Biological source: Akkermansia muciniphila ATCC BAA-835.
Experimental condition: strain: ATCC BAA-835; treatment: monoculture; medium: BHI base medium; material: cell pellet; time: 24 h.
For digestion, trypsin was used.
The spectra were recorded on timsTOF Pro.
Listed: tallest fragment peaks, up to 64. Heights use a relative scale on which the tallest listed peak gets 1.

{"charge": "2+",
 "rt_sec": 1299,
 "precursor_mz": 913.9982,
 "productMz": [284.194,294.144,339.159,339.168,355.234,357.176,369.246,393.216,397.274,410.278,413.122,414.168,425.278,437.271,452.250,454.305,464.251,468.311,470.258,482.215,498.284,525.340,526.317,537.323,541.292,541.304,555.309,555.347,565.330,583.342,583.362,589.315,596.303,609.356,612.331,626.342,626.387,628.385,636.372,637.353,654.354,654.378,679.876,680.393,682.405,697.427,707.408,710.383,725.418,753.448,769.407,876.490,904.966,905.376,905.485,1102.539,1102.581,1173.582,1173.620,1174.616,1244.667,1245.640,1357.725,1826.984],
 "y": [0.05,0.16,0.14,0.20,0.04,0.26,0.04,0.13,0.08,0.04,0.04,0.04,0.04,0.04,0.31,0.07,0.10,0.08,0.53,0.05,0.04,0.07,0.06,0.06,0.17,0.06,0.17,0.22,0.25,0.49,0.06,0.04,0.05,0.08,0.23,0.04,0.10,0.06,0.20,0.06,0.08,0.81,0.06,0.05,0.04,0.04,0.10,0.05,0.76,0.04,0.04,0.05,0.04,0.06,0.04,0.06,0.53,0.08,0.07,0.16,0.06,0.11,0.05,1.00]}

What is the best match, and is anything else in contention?
EQVLLAAPEGELLAVM[Oxidation]K
Confidence in the match: 0.99

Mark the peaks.
| m/z | ion |
|---|---|
| 294.144 | y2 +M[Oxidation]K |
| 393.216 | y3 +V |
| 464.251 | y4 +A |
| 876.490 | y8 |
| 1102.581 | y10 +PE |
| 1173.620 | y11 +A |
| 1244.667 | y12 +A |
| 1357.725 | y13 +L |
| 357.176 | b3 +EQV |
| 470.258 | b4 +L |
| 583.342 | b5 +L |
| 654.378 | b6 +A |
| 725.418 | b7 +A |
| 339.168 | b3-H2O |
| 452.250 | b4-H2O |
| 565.330 | b5-H2O |
| 636.372 | b6-H2O |
| 637.353 | b6-NH3 |
| 707.408 | b7-H2O |
| 555.347 | a5 |
| 626.387 | a6 |
| 697.427 | a7 |
| 905.485 | precursor-NH3^2 |
| 1826.984 | precursor |
| 284.194 | internal-LAV |
| 369.246 | internal-LLAA |